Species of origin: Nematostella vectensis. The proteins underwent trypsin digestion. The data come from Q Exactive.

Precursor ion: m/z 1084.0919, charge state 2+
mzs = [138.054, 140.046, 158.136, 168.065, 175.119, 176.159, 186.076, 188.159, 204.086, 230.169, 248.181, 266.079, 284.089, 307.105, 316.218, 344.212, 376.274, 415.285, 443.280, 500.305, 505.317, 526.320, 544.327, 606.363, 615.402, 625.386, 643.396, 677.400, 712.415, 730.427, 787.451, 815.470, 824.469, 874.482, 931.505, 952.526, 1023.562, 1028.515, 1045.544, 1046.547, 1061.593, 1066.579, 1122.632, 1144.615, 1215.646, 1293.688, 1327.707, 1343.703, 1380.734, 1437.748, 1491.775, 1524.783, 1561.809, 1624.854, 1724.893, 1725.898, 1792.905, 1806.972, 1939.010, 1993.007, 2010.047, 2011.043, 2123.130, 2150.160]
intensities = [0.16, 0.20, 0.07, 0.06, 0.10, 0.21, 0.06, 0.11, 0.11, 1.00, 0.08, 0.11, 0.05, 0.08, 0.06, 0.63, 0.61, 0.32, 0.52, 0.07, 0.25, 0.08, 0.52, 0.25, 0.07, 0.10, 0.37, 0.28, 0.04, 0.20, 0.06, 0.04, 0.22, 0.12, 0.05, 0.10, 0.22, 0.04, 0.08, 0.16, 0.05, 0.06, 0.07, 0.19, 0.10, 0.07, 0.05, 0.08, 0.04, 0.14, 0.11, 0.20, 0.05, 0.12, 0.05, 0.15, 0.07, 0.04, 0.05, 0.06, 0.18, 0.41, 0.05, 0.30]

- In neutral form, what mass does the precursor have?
  2166.169 Da [(m/z − 1.00728) × 2].

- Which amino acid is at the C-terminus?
  That is lysine (K).

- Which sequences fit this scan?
  1) (tmt)-NVTVSGSGNVAQFATEK(tmt) 99%

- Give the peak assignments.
  whole tag at 230.17, a1 at 316.22, b1 at 344.21, y1 at 376.27, a2 at 415.29, b2 at 443.28, y2 at 505.32, b3-H2O at 526.32, b3 at 544.33, y3 at 606.36, a4 at 615.40, b4-H2O at 625.39, b4 at 643.40, y4 at 677.40, b5-H2O at 712.42, b5 at 730.43, b6 at 787.45, y5 at 824.47, b7 at 874.48, b8 at 931.51, y6 at 952.53, y7 at 1023.56, b9-NH3 at 1028.52, b9 at 1045.54, y8 at 1122.63, b10 at 1144.62, b11 at 1215.65, y10 at 1293.69, b12 at 1343.70, y11 at 1380.73, y12 at 1437.75, y13 at 1524.78, b14 at 1561.81, y15 at 1724.89

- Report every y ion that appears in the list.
  y1, y2, y3, y4, y5, y6, y7, y8, y10, y11, y12, y13 and y15.